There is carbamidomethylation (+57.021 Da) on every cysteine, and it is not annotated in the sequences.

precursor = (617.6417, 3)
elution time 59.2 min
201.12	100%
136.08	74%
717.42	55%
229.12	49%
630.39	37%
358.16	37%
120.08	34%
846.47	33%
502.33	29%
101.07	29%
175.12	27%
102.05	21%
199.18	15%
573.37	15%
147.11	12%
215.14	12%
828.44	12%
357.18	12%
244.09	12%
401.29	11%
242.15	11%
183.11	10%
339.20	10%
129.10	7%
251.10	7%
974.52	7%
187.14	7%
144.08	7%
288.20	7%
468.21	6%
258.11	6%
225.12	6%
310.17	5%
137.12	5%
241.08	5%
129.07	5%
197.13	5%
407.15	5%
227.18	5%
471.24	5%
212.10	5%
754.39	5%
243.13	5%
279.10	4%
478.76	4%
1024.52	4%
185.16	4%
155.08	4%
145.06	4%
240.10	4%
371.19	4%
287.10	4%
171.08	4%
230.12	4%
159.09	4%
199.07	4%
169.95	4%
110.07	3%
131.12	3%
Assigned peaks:
175.12,y1+
288.20,y2+
401.29,y3+
502.33,y4+
573.37,y5+
630.39,y6+
717.42,y7+
846.47,y8+
974.52,y9+
229.12,b2+
358.16,b3+
471.24,b4+
828.44,y8-H2O+
478.76,y9-H2O++
201.12,a2+
129.07,int(GA)
145.06,int(SG)
187.14,int(TL-CO)
197.13,int(TL-H2O)
199.18,int(LI-CO)
215.14,int(TL)
225.12,int(LE-H2O)
227.18,int(LI)
240.10,int(QE-H2O)
242.15,int(IQ)
243.13,int(LE)
244.09,int(QD)
251.10,int(DY-CO)
258.11,int(QE)
279.10,int(DY)
357.18,int(IQD)
371.19,int(EIQ)
407.15,int(QDY)
101.07,immonium Q
102.05,immonium E
136.08,immonium Y
Proposed peptide: DLEIQDYQESGATLIR
How sure: 0.99
Modifications: none; Elemental formula: C79H127N21O30; Error: -1.3 ppm; Share of listed intensity explained: 82%; Cleavages seen: 12 of 15; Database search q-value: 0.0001; Organism: Homo sapiens; Precursor neutral mass: 1849.903 Da; Order taken from the database: D1-L2, Q5-Y7

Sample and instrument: Sample: Homo sapiens. Peptides were generated by digestion with trypsin. Which instrument and fragmentation? Q Exactive and HCD.